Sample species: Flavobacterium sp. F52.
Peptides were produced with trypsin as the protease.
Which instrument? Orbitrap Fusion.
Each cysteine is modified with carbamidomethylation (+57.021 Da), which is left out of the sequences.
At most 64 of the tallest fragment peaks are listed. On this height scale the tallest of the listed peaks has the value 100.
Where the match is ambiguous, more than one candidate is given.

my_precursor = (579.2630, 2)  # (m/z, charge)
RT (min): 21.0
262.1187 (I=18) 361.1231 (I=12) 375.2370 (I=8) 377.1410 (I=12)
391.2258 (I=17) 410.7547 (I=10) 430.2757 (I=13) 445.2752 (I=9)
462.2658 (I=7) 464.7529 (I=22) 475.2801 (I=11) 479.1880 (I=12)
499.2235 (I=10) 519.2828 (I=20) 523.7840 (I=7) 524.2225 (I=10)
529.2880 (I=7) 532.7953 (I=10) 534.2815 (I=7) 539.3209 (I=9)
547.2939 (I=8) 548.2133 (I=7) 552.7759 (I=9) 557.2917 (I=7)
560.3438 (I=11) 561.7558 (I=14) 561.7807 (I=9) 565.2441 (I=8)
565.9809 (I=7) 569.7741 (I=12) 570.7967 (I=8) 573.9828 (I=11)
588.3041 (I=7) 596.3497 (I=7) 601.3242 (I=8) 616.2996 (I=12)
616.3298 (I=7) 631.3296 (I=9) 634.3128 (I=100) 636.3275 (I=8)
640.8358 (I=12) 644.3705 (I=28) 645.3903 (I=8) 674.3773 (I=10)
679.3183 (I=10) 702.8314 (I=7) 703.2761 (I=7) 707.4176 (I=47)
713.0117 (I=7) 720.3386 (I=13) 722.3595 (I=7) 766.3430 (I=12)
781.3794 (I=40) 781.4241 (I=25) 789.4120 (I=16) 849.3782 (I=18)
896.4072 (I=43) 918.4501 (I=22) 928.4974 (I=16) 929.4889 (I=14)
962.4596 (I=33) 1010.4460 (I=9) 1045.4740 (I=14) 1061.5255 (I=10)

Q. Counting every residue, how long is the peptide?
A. The peptide has 10 residues.

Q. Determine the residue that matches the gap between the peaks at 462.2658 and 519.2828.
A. Gap: 57.0170 | Match: glycine (G) | Residue mass: 57.0215

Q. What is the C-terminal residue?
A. The residue is arginine (R).

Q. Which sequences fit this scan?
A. FNDFDGTVSR
Probability: 99%
Alternatives: nothing close

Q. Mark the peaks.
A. 634.3128 [y6+], 896.4072 [y8+], 781.3794 [y7+], 519.2828 [y5+], 262.1187 [b2+], 377.1410 [b3+], 616.2996 [y6-H2O+], 524.2225 [b4+], 1010.4460 [y9+], 462.2658 [y4+]

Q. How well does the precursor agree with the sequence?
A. Calc. m/z 579.2647, error -3.0 ppm.

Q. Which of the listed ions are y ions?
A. y4, y5, y6, y7, y8 and y9.

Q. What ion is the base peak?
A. The identity of the m/z 634.3128 peak is y6+: the last 6 residues (DGTVSR), charge 1+.

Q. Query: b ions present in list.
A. b2, b3 and b4.